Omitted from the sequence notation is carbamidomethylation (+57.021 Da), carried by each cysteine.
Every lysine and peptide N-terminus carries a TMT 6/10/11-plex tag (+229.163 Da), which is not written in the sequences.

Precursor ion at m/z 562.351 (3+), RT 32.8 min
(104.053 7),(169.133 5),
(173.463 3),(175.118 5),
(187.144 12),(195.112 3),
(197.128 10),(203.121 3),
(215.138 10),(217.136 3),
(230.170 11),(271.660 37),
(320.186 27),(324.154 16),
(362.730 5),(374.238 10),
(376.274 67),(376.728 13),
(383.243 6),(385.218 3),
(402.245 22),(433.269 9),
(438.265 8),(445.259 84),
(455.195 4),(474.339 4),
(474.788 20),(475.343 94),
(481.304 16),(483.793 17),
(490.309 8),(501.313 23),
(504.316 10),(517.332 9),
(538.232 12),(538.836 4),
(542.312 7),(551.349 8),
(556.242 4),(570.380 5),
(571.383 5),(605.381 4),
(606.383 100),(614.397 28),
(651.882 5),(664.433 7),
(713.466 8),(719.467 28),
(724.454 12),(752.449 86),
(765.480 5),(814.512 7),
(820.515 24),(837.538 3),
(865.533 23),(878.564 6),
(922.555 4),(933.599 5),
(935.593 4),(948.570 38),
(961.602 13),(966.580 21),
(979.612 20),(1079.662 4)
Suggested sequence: SQPPLLTLMVK
Conf.: 0.99
Elemental formula: C72[13C]8H139N15[15N]2O19S
Calculated mass: 1684.0363 Da
Explained intensity: 62%
Protein's organism: Chaetomium thermophilum
Precursor neutral mass: 1684.031 Da
Labelled peaks: 606.383 [y3], 475.343 [y2], 752.449 [b5], 445.259 [b2], 376.274 [y1], 948.570 [b7-H2O], 719.467 [y4], 820.515 [y5], 865.533 [b6], 402.245 [y5-NH3(2+)], 966.580 [b7], 187.144 [LT-CO internal], 724.454 [a5], 230.170 [tag ion], 215.138 [LT internal], 197.128 [LT-H2O internal], 104.053 [M immonium], 542.312 [b3], 933.599 [y6], 1079.662 [b8], 837.538 [a6], 195.112 [PP internal]

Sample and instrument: The sample was prepared from Thermochaetoides thermophila. Enzymatic digestion was performed using trypsin. Precursors were fragmented using HCD; instrument: Q Exactive Plus.